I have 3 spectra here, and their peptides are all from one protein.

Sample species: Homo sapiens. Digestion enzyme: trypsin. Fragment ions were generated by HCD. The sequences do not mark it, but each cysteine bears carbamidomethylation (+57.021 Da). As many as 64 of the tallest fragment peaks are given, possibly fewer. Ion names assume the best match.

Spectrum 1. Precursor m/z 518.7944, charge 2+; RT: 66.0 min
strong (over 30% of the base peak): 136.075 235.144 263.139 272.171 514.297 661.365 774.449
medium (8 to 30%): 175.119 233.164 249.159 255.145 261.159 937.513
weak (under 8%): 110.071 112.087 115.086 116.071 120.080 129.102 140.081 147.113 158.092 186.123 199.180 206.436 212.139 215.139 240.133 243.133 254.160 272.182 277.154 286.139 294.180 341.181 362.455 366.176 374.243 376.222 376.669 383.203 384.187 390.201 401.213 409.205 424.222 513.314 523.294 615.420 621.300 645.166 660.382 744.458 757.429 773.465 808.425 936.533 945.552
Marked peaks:
mz,ion
175.12,y1 +R
272.17,y2 +P
401.21,y3 +Q(+0.98)
514.30,y4 +L
661.37,y5 +F
774.45,y6 +L
937.51,y7 +Y
263.14,b2 +VY
376.22,b3 +L
523.29,b4 +F
158.09,y1-NH3
254.16,y2-H2O
255.15,y2-NH3
383.20,y3-H2O
384.19,y3-NH3
757.43,y6-NH3
235.14,a2
215.14,LQ(+0.98)-CO internal
233.16,LF-CO internal
243.13,LQ(+0.98) internal
249.16,YL-CO internal
261.16,LF internal
277.15,YL internal
374.24,LFL internal
390.20,FLQ(+0.98) internal
424.22,YLF internal
112.09,imm(R-NH3)
120.08,imm(F)
136.08,imm(Y)
Best match: VYLFLQ(+0.98)PR
How sure: 99%

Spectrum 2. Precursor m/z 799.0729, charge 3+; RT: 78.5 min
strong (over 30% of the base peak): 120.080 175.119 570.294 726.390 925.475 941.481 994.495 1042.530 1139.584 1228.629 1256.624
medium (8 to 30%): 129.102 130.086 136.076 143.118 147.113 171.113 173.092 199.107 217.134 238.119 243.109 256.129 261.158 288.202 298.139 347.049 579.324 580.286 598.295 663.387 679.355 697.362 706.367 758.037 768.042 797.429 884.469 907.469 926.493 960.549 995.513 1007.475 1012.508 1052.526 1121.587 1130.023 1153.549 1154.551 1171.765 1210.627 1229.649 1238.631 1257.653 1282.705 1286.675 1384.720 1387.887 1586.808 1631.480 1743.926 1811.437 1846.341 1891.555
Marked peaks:
mz,ion
175.12,y1 +R
288.20,y2 +L
579.32,y5 +GFS
726.39,y6 +F
797.43,y7 +A
884.47,y8 +S
941.48,y9 +G
1042.53,y10 +T
1139.58,y11 +P
570.29,y11²⁺
598.30,b5
697.36,b6 +V
925.48,b8 +LD
1012.51,b9 +S
1256.62,b11 +PF
580.29,b5-H2O
679.36,b6-H2O
907.47,b8-H2O
994.50,b9-H2O
1228.63,a11
171.11,PT-CO internal
199.11,PT internal
238.12,PTG-H2O internal
256.13,PTG internal
120.08,imm(F)
Best match: (+42.01)-SRPSQVLDSPFPTGSAFGFSLR
How sure: 99%

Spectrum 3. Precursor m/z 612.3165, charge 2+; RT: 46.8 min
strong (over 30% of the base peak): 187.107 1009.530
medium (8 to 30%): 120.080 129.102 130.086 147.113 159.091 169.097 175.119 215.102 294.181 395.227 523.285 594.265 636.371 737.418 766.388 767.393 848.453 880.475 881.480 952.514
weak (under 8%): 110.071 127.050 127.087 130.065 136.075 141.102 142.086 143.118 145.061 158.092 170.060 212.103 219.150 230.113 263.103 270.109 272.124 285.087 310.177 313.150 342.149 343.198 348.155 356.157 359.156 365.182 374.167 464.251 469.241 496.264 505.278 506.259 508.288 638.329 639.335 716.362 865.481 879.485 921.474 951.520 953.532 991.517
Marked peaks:
mz,ion
147.11,y1 +K
294.18,y2 +F
395.23,y3 +T
523.29,y4 +Q
636.37,y5 +L
737.42,y6 +T
865.48,y7 +Q
952.51,y8 +S
1009.53,y9 +G
215.10,b2 +N(+0.98)V
272.12,b3 +G
359.16,b4 +S
129.10,y1-H2O
130.09,y1-NH3
505.28,y4-H2O
506.26,y4-NH3
310.18,y5-NH3²⁺
848.45,y7-NH3
991.52,y9-H2O
496.26,y9-H2O²⁺
187.11,a2
127.05,GS-H2O internal
145.06,GS internal
212.10,QT-H2O internal
230.11,QT internal
343.20,QTL internal
374.17,GSQT internal
120.08,imm(F)
Best match: N(+0.98)VGSQTLQTFK
How sure: 99%

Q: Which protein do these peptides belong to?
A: Integrin alpha-IIb (ITGA2B, P08514).

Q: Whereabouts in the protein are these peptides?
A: NVGSQTLQTFK (109-119), VYLFLQPR (359-366), SRPSQVLDSPFPTGSAFGFSLR (432-453).

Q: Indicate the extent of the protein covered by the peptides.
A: Coverage 4% (41/1039 residues).